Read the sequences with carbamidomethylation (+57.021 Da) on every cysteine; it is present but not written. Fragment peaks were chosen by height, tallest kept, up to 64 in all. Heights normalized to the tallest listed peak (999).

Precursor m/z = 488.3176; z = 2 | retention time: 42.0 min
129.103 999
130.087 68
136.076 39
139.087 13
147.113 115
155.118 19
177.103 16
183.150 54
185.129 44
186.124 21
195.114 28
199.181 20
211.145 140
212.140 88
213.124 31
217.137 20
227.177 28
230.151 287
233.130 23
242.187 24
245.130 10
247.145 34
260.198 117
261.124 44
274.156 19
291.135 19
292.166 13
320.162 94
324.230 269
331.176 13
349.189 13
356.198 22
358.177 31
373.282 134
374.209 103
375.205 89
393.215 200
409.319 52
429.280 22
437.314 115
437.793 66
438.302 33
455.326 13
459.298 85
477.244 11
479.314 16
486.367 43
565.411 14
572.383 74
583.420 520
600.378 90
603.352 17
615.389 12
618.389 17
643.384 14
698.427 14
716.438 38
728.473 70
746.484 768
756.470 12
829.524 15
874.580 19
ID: TKYPLLLK
How sure: 0.99
Formula: C48H82N10O11 | Calculated mass: 974.6165 Da | Species: Homo sapiens | Order taken from the database: none
Fragment assignments:
129.103 999 y1-H2O
130.087 68 y1-NH3
136.076 39 imm. Y
139.087 13 none
147.113 115 y1
155.118 19 none
177.103 16 none
183.150 54 int PL-CO
185.129 44 none
186.124 21 none
195.114 28 none
199.181 20 int LL-CO
211.145 140 int PL
212.140 88 b2-H2O
213.124 31 b2-NH3
217.137 20 none
227.177 28 int LL
230.151 287 b2
233.130 23 int YP-CO
242.187 24 y2-H2O
245.130 10 none
247.145 34 none
260.198 117 y2
261.124 44 int YP
274.156 19 none
291.135 19 none
292.166 13 int KY
320.162 94 none
324.230 269 int PLL
331.176 13 none
349.189 13 none
356.198 22 none
358.177 31 none
373.282 134 y3
374.209 103 int YPL
375.205 89 b3-H2O
393.215 200 b3
409.319 52 none
429.280 22 y7-NH3^2
437.314 115 int PLLL
437.793 66 y7^2
438.302 33 none
455.326 13 none
459.298 85 none
477.244 11 none
479.314 16 prec-H2O^2
486.367 43 y4
565.411 14 none
572.383 74 none
583.420 520 y5
600.378 90 none
603.352 17 b5
615.389 12 none
618.389 17 none
643.384 14 none
698.427 14 b6-H2O
716.438 38 b6
728.473 70 none
746.484 768 y6
756.470 12 none
829.524 15 b7
874.580 19 y7

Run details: The sample was prepared from Homo sapiens. The technique used to fragment the peptides was HCD.